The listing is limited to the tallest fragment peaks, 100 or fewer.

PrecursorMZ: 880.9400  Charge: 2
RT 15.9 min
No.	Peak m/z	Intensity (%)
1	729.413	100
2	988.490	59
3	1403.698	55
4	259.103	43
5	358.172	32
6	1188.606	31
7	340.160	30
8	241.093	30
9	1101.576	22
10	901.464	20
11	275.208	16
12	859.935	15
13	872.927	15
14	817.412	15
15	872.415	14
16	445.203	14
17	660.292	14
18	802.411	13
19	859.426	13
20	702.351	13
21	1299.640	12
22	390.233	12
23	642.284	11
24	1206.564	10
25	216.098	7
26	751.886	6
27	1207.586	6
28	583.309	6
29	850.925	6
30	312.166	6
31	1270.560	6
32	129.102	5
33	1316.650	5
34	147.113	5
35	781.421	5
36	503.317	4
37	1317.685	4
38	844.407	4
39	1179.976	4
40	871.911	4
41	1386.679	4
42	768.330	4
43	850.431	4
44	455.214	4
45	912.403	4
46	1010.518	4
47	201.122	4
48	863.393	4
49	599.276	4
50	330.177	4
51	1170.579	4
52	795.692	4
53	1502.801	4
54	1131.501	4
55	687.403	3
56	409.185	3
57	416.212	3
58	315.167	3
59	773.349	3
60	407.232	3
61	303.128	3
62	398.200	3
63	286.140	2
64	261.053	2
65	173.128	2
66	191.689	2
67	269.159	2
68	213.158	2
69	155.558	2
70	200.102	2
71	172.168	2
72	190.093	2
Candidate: [Carbamyl]-NTVSQSISGDPEIDKK
Chance of being right: 99%
Mods: carbamylation on the N-terminus
Elemental formula: C72H121N21O30
Calculated mass: 1759.8588 Da
Precursor error: +3.8 ppm
Bonds covered: 13 of 15
Protein match: Eukaryotic translation initiation factor 2A (EIF2A, Q9BY44)
Residues: 521-536
Species: Homo sapiens
Measured neutral mass: 1759.865 Da
Order not fixed by the main ion series: G9-D10, P11-E12
Interpreted peaks: 129.102 [y1-H2O], 147.113 [y1], 173.128 [int TV-CO], 201.122 [int TV], 216.098 [int SQ], 241.093 [b2-H2O], 259.103 [b2], 275.208 [y2], 303.128 [int SQS], 315.167 [int VSQ], 330.177 [a3], 340.160 [b3-H2O], 358.172 [b3], 390.233 [y3], 416.212 [int TVSQ], 445.203 [b4], 455.214 [int DPEI], 503.317 [y4], 583.309 [int PEIDK], 642.284 [b6-H2O], 660.292 [b6], 702.351 [y13(2+)], 729.413 [y6], 751.886 [y14(2+)], 802.411 [y15(2+)], 872.415 [parent-NH3(2+)], 901.464 [y8], 988.490 [y9], 1101.576 [y10], 1188.606 [y11], 1299.640 [y12-NH3], 1386.679 [y13-NH3], 1403.698 [y13]

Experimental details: Sample species: Homo sapiens. Recorded for this sample: run type: fraction series; strain: HEK293; material: cells; fraction: 04. The protein sample was treated with trypsin for digestion. Fragmentation: HCD.